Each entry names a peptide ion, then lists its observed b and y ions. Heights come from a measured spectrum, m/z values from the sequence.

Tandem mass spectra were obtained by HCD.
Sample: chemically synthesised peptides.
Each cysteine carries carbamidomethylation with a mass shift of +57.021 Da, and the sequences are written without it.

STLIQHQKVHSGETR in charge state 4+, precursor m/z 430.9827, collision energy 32
1041.544 = 130 (y9)
913.485 = 250 (y8)
785.390 = 270 (y7)
710.376 = 250 (y12^2)
686.322 = 540 (y6)
653.834 = 280 (y11^2)
630.346 = 70 (b11^2)
589.805 = 1000 (y10^2)
549.263 = 870 (y5)
545.297 = 160 (y14^3)
521.275 = 180 (y9^2)
511.615 = 620 (y13^3)
473.920 = 600 (y12^3)
462.231 = 370 (y4)
457.246 = 140 (y8^2)
436.225 = 110 (y11^3)
405.209 = 60 (y3)
393.539 = 310 (y10^3)
393.199 = 50 (y7^2)
343.664 = 330 (y6^2)
302.171 = 20 (b3)
276.167 = 510 (y2)
189.087 = 390 (b2)
175.119 = 80 (y1)

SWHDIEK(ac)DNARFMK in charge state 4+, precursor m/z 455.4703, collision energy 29
881.430 = 260 (y7)
773.378 = 170 (y12^2)
768.331 = 140 (b6)
766.403 = 190 (y6)
704.848 = 360 (y11^2)
697.826 = 40 (b11^2)
652.360 = 180 (y5)
647.335 = 170 (y10^2)
639.289 = 340 (b5)
590.793 = 580 (y9^2)
581.323 = 30 (y4)
577.947 = 300 (y13^3)
526.271 = 930 (y8^2)
526.204 = 1000 (b4)
515.921 = 580 (y12^3)
441.219 = 810 (y7^2)
425.222 = 40 (y3)
411.178 = 230 (b3)
383.705 = 400 (y6^2)
351.183 = 100 (y8^3)
278.153 = 120 (y2)
274.119 = 50 (b2)
263.606 = 290 (b4^2)
206.092 = 30 (b3^2)
147.113 = 520 (y1)

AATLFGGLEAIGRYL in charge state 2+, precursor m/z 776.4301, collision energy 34
1409.779 = 30 (y13)
1308.731 = 120 (y12)
1257.695 = 30 (b13)
1195.647 = 790 (y11)
1048.579 = 1000 (y10)
991.557 = 260 (y9)
934.536 = 100 (y8)
821.452 = 280 (y7)
692.409 = 310 (y6)
621.372 = 150 (y5)
618.325 = 10 (b7)
561.303 = 20 (b6)
508.288 = 360 (y4)
504.282 = 10 (b5)
496.282 = 20 (y9^2)
451.266 = 40 (y3)
357.213 = 80 (b4)
295.165 = 70 (y2)
244.129 = 540 (b3)
143.081 = 110 (b2)
132.102 = 50 (y1)

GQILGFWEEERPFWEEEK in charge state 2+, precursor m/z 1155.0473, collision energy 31
1904.897 = 24 (b15)
1840.818 = 24 (y13)
1693.749 = 73 (y12)
1589.775 = 24 (b13)
1507.670 = 61 (y11)
1378.627 = 49 (y10)
1345.654 = 49 (b11)
1249.585 = 61 (y9)
1120.542 = 73 (y8)
1005.965 = 61 (y15^2)
964.441 = 110 (y7)
949.423 = 49 (y14^2)
920.912 = 24 (y13^2)
847.378 = 24 (y12^2)
802.425 = 24 (b7)
720.320 = 61 (y5)
616.345 = 37 (b6)
534.241 = 85 (y4)
469.277 = 49 (b5)
412.255 = 37 (b4)
405.198 = 73 (y3)
299.171 = 561 (b3)
276.155 = 122 (y2)
186.087 = 1000 (b2)
147.113 = 98 (y1)